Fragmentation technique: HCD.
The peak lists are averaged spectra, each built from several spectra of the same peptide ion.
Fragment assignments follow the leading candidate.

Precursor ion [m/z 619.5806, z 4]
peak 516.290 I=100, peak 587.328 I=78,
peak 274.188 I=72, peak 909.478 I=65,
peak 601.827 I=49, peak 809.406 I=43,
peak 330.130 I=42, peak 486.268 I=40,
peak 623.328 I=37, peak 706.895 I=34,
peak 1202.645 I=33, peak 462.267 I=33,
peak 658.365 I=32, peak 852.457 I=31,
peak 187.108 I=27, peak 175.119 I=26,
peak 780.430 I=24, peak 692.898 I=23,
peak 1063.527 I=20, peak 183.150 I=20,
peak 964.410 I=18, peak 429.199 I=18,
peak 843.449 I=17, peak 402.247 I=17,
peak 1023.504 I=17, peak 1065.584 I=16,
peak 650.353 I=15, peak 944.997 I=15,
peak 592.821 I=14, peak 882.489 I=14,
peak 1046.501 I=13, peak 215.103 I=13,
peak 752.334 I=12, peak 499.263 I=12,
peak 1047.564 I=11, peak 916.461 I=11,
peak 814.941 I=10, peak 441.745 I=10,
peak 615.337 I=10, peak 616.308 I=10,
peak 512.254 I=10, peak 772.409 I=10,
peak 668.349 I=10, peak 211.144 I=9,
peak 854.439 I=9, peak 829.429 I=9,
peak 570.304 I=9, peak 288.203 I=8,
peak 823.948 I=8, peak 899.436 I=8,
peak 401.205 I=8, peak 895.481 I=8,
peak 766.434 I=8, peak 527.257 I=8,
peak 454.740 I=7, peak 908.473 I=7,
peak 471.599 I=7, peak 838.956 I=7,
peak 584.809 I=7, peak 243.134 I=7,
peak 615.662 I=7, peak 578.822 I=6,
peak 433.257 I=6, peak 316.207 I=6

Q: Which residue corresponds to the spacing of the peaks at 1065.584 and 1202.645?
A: Taking the difference yields 137.061, in agreement with histidine (H), residue mass 137.059.

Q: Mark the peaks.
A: 175.119 -> y1, 183.150 -> int(PI-CO), 211.144 -> int(PI), 288.203 -> y2, 402.247 -> y3, 471.599 -> b13 3+, 499.263 -> y4-NH3, 516.290 -> y4, 570.304 -> y5-NH3, 587.328 -> y5, 592.821 -> b11-H2O 2+, 601.827 -> b11 2+, 616.308 -> int(PIFSGN), 650.353 -> b12 2+, 658.365 -> y6, 706.895 -> b13 2+, 772.409 -> y7, 780.430 -> b14 2+, 814.941 -> b15-H2O 2+, 823.948 -> b15 2+, 829.429 -> y8, 843.449 -> b16-H2O 2+, 852.457 -> b16 2+, 899.436 -> y9-NH3, 909.478 -> b17 2+, 916.461 -> y9, 944.997 -> b18 2+, 1046.501 -> y10-NH3, 1063.527 -> y10, 1065.584 -> b10, 1202.645 -> b11

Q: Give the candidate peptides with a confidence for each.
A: GAKRVFAYATHPIFSGNAANNLR (confidence 99%)

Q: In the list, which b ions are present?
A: b10, b11, b12, b13, b14, b15, b16, b17 and b18.

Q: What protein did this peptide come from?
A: Ribose-phosphate pyrophosphokinase (prs, P0A717), residues 240 to 262.

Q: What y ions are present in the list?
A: y1, y2, y3, y4, y5, y6, y7, y8, y9 and y10.

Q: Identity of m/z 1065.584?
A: The identity of the m/z 1065.584 peak is b10: the first 10 residues (GAKRVFAYAT), charge 1+.